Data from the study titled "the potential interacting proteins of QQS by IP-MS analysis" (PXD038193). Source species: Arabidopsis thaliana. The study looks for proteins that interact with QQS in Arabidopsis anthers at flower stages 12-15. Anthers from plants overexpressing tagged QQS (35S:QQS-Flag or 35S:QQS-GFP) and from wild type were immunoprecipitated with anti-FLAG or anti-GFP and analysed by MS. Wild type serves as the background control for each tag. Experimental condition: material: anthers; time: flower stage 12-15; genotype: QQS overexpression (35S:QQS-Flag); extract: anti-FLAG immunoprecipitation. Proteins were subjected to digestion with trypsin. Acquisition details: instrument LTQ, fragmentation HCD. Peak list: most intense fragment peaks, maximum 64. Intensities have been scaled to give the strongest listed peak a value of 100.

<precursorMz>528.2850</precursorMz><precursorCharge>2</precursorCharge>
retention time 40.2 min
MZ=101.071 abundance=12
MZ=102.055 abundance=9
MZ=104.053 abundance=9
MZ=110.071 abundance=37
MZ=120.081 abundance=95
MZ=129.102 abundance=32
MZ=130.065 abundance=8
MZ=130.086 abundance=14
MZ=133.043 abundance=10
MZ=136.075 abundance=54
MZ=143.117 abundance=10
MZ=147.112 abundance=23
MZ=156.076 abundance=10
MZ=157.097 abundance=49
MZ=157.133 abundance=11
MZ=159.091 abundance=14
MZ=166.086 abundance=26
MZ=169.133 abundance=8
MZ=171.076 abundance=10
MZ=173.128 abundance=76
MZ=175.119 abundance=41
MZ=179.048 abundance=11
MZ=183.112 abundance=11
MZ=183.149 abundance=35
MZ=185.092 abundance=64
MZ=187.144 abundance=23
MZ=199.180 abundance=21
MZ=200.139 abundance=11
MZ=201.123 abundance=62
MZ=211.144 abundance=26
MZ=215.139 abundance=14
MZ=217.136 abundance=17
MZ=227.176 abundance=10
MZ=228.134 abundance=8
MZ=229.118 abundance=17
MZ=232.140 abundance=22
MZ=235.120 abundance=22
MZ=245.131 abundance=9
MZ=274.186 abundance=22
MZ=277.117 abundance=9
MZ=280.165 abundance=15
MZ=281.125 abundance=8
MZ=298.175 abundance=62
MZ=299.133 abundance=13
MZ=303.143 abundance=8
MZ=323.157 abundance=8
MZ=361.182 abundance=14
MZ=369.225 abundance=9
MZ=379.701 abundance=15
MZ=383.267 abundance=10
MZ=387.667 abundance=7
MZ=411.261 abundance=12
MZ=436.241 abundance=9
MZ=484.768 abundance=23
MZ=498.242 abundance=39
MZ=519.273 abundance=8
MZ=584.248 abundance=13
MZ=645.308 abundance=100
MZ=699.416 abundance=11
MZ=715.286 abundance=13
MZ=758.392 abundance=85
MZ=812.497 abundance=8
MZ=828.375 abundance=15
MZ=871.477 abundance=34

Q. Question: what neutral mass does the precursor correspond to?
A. Mass (neutral) 1054.555 Da, computed as (m/z − 1.00728) × 2.

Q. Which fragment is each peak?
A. [(102.06, "Imm-E"), (110.07, "Imm-H"), (120.08, "Imm-F"), (157.10, "a2"), (175.12, "y1"), (183.15, "int PI-CO"), (185.09, "b2"), (199.18, "int II-CO"), (211.14, "int PI"), (227.18, "int II"), (232.14, "y2"), (280.17, "b3-H2O"), (298.18, "b3"), (323.16, "y5++"), (361.18, "y3"), (379.70, "y6++"), (383.27, "a4"), (411.26, "b4"), (436.24, "y7++"), (484.77, "y8++"), (498.24, "y4"), (519.27, "precursor-H2O++"), (645.31, "y5"), (758.39, "y6"), (871.48, "y7")]

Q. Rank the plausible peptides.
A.
  SPIIFHEGR: high

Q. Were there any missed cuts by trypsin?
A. It has none.

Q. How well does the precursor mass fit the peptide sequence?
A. The mass error is -0.5 ppm, as the calculated m/z is 528.2853.